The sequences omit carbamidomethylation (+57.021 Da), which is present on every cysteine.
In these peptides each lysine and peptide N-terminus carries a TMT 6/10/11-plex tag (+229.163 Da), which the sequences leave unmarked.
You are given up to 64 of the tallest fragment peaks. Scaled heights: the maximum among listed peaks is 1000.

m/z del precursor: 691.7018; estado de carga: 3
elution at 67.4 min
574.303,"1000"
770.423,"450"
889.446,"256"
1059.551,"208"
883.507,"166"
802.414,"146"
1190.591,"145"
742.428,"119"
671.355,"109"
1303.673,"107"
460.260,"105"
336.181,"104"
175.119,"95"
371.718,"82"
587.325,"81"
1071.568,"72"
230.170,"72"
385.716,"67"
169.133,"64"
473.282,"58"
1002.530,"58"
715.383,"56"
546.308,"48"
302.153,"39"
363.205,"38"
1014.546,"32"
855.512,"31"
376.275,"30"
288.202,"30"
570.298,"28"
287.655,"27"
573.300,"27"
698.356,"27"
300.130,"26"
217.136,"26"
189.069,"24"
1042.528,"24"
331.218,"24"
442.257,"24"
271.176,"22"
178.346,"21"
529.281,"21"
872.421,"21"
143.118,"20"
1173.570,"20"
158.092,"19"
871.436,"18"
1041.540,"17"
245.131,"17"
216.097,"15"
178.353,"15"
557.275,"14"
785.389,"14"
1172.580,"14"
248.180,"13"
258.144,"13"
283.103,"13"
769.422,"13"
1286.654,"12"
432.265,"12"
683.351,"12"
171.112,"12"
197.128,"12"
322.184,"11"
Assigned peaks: 143.12 int(GL-CO) | 158.09 y1-NH3 | 169.13 int(PV-CO) | 171.11 int(GL) | 175.12 y1 | 189.07 int(MG) | 197.13 int(PV) | 216.10 int(SQ) | 217.14 int(IM-CO) | 230.17 whole tag | 245.13 int(IM) | 258.14 int(GLS) | 271.18 y2-NH3 | 288.20 y2 | 300.13 int(QNG) | 302.15 int(IMG) | 331.22 b1 | 432.27 a2 | 460.26 b2 | 473.28 y4 | 546.31 a3 | 557.28 b3-NH3 | 570.30 y5-NH3 | 574.30 b3 | 587.33 y5 | 671.36 b4 | 698.36 y6-NH3 | 715.38 y6 | 742.43 a5 | 770.42 b5 | 785.39 y7-NH3 | 802.41 y7 | 855.51 a6 | 871.44 y8-H2O | 872.42 y8-NH3 | 883.51 b6 | 889.45 y8 | 1002.53 y9 | 1014.55 b7 | 1041.54 y10-H2O | 1042.53 y10-NH3 | 1059.55 y10 | 1071.57 b8 | 1172.58 y11-H2O | 1173.57 y11-NH3 | 1190.59 y11 | 1286.65 y12-NH3 | 1303.67 y12
Match: TENPVIMGLSSQNGQLR (99%)
Mods: only the fixed ones | Formula: C84[13C]4H150N25[15N]O29S | Mass error: -2.5 ppm | Cleavages seen: 15 of 16 | Order taken from the database: G14-Q15

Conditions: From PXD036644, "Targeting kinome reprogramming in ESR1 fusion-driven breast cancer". Species in the dataset: Homo sapiens and Mus musculus. Sample details: material: patient-derived xenograft tumor; clinical group: ER-positive breast cancer; fraction: 04. Enzyme used for proteolysis: trypsin. How were the spectra acquired? On LTQ Orbitrap, using HCD.